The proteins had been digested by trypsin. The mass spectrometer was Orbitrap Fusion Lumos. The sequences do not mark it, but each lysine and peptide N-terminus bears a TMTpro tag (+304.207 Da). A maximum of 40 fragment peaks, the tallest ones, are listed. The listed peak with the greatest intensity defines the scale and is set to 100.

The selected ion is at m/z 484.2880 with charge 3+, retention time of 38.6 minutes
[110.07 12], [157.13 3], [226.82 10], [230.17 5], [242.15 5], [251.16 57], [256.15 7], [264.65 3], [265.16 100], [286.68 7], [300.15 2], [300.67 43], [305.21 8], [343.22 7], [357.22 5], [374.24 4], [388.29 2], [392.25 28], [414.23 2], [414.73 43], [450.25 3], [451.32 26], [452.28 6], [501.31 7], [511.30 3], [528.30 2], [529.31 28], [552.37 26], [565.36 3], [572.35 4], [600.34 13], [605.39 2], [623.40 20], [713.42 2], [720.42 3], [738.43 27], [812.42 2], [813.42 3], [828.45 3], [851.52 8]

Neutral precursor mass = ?
Mass (neutral) 1449.842 Da, computed as (m/z − 1.00728) × 3.

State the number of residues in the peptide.
Residues: 8.

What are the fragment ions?
451.32 -> y1, 552.37 -> y2, 623.40 -> y3, 392.25 -> b1, 529.31 -> b2, 265.16 -> b2++, 828.45 -> b5, 414.73 -> b5++, 450.25 -> b6++, 605.39 -> y3-H2O, 511.30 -> b2-H2O, 256.15 -> b2-H2O++, 501.31 -> a2, 300.15 -> int(IEG), 110.07 -> H immonium, 305.21 -> whole tag

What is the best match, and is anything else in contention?
SHIEGATK (98%)

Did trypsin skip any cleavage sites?
There are none.

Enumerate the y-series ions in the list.
y1, y2 and y3.

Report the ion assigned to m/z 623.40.
m/z 623.40 represents y3, namely the last 3 residues (ATK), charge 1+.